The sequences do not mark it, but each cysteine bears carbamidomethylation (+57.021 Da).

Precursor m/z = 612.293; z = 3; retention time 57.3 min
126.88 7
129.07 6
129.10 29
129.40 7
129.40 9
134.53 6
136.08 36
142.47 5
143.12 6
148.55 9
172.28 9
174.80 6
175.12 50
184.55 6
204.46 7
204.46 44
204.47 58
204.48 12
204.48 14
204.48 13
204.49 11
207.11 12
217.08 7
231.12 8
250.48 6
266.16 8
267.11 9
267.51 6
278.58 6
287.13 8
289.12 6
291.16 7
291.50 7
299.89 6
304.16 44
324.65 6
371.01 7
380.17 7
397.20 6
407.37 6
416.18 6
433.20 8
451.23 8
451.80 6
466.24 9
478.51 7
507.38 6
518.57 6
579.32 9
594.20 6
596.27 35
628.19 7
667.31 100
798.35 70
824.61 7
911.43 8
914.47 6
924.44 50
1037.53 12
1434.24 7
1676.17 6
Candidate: KHEAIETDIMAYEER 0.99
Monoisotopic mass: 1833.8567 Da
Bonds covered: 10 of 14
Neutral mass: 1833.857 Da
Fragment ions:
mz,ion
136.08,imm(Y)
175.12,y1
217.08,int TD
266.16,b2
267.11,int HE
287.13,y2-NH3
304.16,y2
416.18,y3-NH3
433.20,y3
451.23,int HEAI
466.24,b4
579.32,b5
596.27,y4
667.31,y5
798.35,y6
911.43,y7
924.44,b8
1037.53,b9

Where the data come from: Protease for the digest: trypsin. Data acquired on Q Exactive.